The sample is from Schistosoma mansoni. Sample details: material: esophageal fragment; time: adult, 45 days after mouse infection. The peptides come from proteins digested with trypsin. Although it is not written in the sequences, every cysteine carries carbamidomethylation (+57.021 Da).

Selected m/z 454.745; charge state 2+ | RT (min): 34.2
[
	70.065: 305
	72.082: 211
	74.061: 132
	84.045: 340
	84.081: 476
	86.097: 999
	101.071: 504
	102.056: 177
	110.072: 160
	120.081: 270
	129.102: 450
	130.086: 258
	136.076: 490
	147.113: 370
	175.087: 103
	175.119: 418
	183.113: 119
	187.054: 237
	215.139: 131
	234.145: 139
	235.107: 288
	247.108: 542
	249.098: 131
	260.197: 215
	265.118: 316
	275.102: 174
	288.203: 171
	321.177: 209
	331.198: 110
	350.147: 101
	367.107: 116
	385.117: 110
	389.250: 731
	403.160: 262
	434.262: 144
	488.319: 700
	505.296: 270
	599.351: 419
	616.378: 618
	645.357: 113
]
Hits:
1. EYQVTLR, 0.90
2. [Gln->pyro-Glu]-QHTLADLK, 0.05
Different peptides fit this precursor.
PTMs: none
Chemical formula: C40H65N11O13
Share of listed intensity explained: 56%
Backbone bonds with an ion: 5 of 6
What each peak is (top candidate): 175.119 y1 | 288.203 y2 | 389.250 y3 | 488.319 y4 | 616.378 y5 | 599.351 y5-NH3 | 275.102 b2-H2O | 403.160 b3-H2O | 102.056 a1 | 265.118 a2 | 215.139 int(TL) | 72.082 Imm-V | 74.061 Imm-T | 84.045 Imm-E-H2O | 86.097 Imm-L/I | 101.071 Imm-Q | 136.076 Imm-Y